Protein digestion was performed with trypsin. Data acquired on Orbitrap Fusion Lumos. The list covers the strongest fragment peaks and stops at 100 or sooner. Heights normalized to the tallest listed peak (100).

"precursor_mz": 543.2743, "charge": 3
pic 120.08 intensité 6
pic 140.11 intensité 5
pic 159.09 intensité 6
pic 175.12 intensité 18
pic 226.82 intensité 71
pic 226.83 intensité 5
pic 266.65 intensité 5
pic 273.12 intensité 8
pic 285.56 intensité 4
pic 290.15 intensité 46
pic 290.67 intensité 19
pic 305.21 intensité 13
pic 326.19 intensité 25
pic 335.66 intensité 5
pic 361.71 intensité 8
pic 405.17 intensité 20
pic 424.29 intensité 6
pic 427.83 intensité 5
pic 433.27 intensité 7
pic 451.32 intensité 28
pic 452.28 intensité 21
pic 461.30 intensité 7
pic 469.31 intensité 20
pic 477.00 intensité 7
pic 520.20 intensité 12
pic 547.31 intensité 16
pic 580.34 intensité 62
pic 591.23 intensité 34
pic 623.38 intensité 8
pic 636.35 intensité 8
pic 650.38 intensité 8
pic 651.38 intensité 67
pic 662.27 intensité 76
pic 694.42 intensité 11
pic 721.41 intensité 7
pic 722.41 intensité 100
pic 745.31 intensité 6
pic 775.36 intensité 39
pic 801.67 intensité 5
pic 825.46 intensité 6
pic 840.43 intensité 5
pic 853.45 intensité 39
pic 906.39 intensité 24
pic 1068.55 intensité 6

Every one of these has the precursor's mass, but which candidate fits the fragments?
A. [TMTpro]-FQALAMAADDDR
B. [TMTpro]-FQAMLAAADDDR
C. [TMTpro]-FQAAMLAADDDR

C
Looking at matched b and y ions, we get 9 for A, 9 for B and 13 for C.

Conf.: 99%
Assignments:
immonium F 120.08
y1 175.12
y2-NH3 273.12
y2 290.15
tag ion 305.21
y3 405.17
a1 424.29
b1 452.28
y4 520.20
b2 580.34
y5 591.23
a3 623.38
b3 651.38
y6 662.27
a4 694.42
b4 722.41
y7 775.36
a5 825.46
b5 853.45
y8 906.39